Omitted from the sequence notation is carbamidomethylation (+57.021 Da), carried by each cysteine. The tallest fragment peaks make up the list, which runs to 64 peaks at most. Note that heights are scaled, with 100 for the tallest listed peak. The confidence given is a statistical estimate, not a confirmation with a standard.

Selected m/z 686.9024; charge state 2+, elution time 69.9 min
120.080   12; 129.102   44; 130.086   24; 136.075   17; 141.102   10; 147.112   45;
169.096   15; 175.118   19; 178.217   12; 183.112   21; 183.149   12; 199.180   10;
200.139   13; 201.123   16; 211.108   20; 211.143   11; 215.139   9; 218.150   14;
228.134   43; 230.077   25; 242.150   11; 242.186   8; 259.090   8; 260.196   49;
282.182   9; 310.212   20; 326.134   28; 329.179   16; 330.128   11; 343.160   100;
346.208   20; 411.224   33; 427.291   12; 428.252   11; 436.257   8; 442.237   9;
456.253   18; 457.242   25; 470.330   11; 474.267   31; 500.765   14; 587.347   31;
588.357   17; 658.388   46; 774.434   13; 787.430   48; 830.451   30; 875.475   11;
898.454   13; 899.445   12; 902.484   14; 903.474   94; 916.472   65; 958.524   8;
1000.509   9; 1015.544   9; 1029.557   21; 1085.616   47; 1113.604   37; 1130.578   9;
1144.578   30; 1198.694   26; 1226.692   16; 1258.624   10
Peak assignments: 129.10 y1-H2O+; 130.09 y1-NH3+; 136.08 immonium Y; 147.11 y1+; 199.18 a2+; 242.19 y2-H2O+; 260.20 y2+; 470.33 y4+; 500.77 b8++; 774.43 b6+; 875.48 y7-H2O+; 903.47 b7+; 1000.51 b8+; 1085.62 a9+; 1113.60 b9+; 1198.69 a10+; 1226.69 b10+
Peptide call: LIRPYMEPILK
Reliability: high, 99%
Modified residues: none | Monoisotopic mass: 1371.7948 Da | Explained intensity: 32% | Cleavages seen: 5 of 10 | Order taken from the database: L1-M6
Probably co-isolated: LNDLEEALQQAK (2+, m/z 686.36): 218.15 y2+; 228.13 b2+; 343.16 b3+; 346.21 y3+; 474.27 y4+; 587.35 y5+; 658.39 y6+; 787.43 y7+; 916.47 y8+; 1029.56 y9+; 1144.58 y10+; 1258.62 y11+

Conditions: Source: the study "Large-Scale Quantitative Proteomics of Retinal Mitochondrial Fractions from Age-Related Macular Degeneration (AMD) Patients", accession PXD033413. Source organism: Homo sapiens. Recorded for this sample: material: retinal pigment epithelium, organelle-enriched fraction; clinical group: no AMD (Minnesota Grading System stage 1). Peptides were produced with trypsin as the protease. Mass spectrometer: Orbitrap Fusion Lumos.